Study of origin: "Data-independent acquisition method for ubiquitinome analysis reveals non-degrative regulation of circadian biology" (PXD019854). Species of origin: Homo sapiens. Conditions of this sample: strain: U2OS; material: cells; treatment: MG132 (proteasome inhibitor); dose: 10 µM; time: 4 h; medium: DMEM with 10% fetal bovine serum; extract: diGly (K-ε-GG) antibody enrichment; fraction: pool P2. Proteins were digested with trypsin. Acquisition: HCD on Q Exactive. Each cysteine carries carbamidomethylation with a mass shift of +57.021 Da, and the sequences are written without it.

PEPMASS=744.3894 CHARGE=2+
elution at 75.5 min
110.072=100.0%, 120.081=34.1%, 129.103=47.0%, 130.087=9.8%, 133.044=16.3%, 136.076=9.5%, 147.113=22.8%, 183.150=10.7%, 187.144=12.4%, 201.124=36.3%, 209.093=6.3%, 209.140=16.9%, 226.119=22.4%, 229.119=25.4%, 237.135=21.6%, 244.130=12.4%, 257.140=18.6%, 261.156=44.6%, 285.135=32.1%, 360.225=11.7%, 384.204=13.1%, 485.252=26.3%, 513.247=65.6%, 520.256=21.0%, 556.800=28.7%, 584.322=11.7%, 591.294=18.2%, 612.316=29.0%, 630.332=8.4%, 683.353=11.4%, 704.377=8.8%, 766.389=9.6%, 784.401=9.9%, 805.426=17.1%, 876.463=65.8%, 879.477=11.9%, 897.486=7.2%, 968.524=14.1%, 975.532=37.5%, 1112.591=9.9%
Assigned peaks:
110.072,Imm-H
876.463,y8
513.247,b4
129.103,y1-H2O
261.156,y2
975.532,y9
201.124,a2
120.081,Imm-F
285.135,int(FH)
612.316,b5
556.800,y10^2+
485.252,a4
229.119,b2
147.113,y1
237.135,int(HV)
520.256,y4
257.140,int(FH-CO)
591.294,y5
805.426,y7
209.140,int(HV-CO)
133.044,Imm-C(cam)
968.524,b9
384.204,int(FHV)
244.130,y2-NH3
879.477,b8-H2O
584.322,a5
360.225,y3
683.353,b6
1112.591,y10
784.401,b7
130.087,y1-NH3
766.389,b7-H2O
704.377,y6
630.332,y11^2+
897.486,b8
Candidate sequences: {"DIFHVATLACVNK": "firm, 99%"}
Modified residues: only the fixed ones
Theoretical neutral mass: 1486.7602 Da
Share of listed intensity explained: 93%
Bonds covered: 11 of 12
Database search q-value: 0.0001
Protein: Rho-related GTP-binding protein RhoE (RND3, P61587)
Organism: Homo sapiens
Neutral mass: 1486.764 Da
Order not fixed by the main ion series: D1-I2